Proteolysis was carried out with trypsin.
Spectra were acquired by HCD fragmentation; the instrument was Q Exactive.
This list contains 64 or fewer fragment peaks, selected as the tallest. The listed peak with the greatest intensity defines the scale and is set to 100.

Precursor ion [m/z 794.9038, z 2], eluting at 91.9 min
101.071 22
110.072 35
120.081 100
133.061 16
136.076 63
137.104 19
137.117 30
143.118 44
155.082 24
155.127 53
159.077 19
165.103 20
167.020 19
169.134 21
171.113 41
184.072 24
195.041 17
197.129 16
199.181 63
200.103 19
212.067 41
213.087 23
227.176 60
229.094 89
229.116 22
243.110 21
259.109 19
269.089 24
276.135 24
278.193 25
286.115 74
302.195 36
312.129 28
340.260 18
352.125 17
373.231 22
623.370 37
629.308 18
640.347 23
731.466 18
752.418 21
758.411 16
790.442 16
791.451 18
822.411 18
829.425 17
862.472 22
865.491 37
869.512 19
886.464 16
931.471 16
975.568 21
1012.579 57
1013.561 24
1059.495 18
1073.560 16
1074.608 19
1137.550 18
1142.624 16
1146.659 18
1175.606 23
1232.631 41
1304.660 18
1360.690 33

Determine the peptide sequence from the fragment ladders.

The precursor at m/z 794.9038, charge 2+, has a neutral mass of 1587.793 Da.

y series, read from the C-terminus, starting from water plus a proton (19.018):
y1 155.127: +136.109 = K(+8.01)
y2 302.195: +147.068 = F
y3 373.231: +71.036 = A
y5 623.370: +250.139 = maybe H + L/I; order not shown
y6 752.418: +129.048 = E
y7 865.491: +113.073 = L/I
y8 1012.579: +147.088 = F
What is left from the last y ion to MH+: 576.22 = a gap, not read here

b series | from N-terminus | start H+ (1.007):
b2 229.094: +228.087 = maybe M + P, or N + N; order not shown
b3 286.115: +57.021 = G

Between the cleavages of b 286.115 and y 1012.579, by the precursor mass: 291.11 = maybe Q + Y; order not shown

Result: [228.087 Da]G[291.11 Da]FLE[250.139 Da]AFK(+8.01), incomplete where a mass is shown. Mass does not tell L from I, so L stands for either.

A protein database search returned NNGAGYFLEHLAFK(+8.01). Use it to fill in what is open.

- NN: calculated 228.086, observed 228.087
- AGY: calculated 291.122, observed 291.11
- HL: calculated 250.143, observed 250.139
Its calculated mass is 1587.793 Da, and the precursor gives 1587.793.

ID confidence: 99%
Fragment ions:
110.072 → H immonium
120.081 → F immonium
136.076 → Y immonium
137.117 → y1-H2O
155.127 → y1
212.067 → b2-NH3
229.094 → b2
243.110 → int. NGA
269.089 → b3-NH3
286.115 → b3
302.195 → y2
373.231 → y3
623.370 → y5
752.418 → y6
865.491 → y7
1012.579 → y8
1232.631 → y10
1360.690 → y12